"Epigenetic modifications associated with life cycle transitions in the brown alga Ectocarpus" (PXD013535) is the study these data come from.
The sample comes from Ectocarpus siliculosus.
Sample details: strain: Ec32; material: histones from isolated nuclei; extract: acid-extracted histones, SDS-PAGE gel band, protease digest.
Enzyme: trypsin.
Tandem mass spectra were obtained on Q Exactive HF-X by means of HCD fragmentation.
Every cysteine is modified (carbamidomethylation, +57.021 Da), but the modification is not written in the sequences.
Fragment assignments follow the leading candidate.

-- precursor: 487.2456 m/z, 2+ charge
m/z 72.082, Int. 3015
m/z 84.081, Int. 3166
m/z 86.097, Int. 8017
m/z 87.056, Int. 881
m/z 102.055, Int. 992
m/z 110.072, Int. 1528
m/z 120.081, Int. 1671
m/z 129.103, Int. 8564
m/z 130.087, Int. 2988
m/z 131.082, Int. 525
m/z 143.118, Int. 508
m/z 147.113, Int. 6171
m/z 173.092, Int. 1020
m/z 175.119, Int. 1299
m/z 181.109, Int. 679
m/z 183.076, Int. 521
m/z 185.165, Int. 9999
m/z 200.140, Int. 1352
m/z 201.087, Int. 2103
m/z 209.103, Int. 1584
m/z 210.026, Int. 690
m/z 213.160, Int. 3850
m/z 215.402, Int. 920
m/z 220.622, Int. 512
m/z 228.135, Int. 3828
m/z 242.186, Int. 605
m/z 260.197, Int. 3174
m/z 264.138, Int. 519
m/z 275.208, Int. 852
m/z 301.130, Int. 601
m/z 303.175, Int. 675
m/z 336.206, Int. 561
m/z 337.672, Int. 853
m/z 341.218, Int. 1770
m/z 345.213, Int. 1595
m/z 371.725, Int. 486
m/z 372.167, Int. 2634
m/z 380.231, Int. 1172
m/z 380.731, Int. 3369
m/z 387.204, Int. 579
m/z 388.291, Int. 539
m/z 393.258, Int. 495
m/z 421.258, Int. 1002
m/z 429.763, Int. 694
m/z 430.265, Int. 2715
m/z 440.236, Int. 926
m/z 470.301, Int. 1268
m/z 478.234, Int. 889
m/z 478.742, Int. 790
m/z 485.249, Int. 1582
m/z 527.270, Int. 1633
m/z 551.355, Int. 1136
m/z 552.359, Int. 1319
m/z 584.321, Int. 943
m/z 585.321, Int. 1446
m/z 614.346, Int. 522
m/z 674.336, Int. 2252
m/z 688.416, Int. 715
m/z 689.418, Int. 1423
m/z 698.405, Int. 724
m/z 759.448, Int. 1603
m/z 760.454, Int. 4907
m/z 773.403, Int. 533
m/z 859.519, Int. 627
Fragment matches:
y(1): 175.119
y(3): 303.175
y(4): 440.236
y(4)++: 220.622
y(5): 527.270
y(5)++: 264.138
y(6): 674.336
y(6)++: 337.672
y(7): 773.403
y(7)++: 387.204
b(2): 201.087
b(2)-H2O: 183.076
a(1): 102.055
a(2): 173.092
immonium V: 72.082
immonium H: 110.072
immonium F: 120.081
Candidate: EAVFSHGAR (0.99)
Modifications: none
Chemical formula: C42H64N14O13
Theoretical neutral mass: 972.4777 Da
Explained intensity: 18%
Cleavages seen: 6 of 8
Measured neutral mass: 972.477 Da
Probable second peptide in the scan: LVAHYLKK/2 at m/z 486.31, with y(1) 147.113, b(2) 213.160, y(2) 275.208, y(3) 388.291, b(4) 421.258, y(4) 551.355, b(5) 584.321, y(5) 688.416, y(6) 759.448